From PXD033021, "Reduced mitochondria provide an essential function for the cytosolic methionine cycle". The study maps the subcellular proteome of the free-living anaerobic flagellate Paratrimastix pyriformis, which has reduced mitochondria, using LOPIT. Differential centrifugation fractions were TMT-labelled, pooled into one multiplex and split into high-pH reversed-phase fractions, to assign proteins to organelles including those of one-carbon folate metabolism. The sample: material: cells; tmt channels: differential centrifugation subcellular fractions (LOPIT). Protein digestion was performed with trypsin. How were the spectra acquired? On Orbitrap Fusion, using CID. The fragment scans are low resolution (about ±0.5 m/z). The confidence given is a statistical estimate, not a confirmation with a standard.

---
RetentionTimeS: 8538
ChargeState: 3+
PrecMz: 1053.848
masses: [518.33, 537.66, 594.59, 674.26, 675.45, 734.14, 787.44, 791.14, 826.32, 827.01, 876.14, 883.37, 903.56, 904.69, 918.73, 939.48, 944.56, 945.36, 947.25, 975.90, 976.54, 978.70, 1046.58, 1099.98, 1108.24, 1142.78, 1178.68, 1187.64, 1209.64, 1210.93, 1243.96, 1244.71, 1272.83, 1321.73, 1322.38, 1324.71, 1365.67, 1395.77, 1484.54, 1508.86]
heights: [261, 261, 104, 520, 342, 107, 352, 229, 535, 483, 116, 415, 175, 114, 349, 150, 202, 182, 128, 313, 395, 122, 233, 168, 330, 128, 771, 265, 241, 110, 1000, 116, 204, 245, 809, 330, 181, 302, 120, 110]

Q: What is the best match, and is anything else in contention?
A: [TMT6plex]-GLAHYDMGLYDDAIADYTSALGVSQQR
Confidence: almost certain, 99%
Other possibilities: none

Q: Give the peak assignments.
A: y4 (518.33) | y6 +GV (674.26) | y7 +L (787.44) | y10 +TSA (1046.58) | y11 +Y (1209.64) | y12 +D (1324.71) | y13 +A (1395.77) | y14 +I (1508.86) | b8++ (537.66) | b9 +L (1187.64) | b9++ (594.59) | b13++ (826.32) | b14++ +I (883.37) | b15++ +A (918.73) | b16++ +D (975.90) | b18++ +YT (1108.24) | b21++ +SAL (1243.96) | b23++ +GV (1321.73) | b19-H2O++ (1142.78)

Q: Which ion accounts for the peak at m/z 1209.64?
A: The ion observed at m/z 1209.64 is y11. It represents the last 11 residues (YTSALGVSQQR), charge 1+.

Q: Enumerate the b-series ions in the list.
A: b8, b9, b13, b14, b15, b16, b18, b21 and b23.

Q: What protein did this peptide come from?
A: Peptidase c14 caspase catalytic subunit p20 (PAPYR_9199, A0ABQ8U8X9), residues 183 to 209.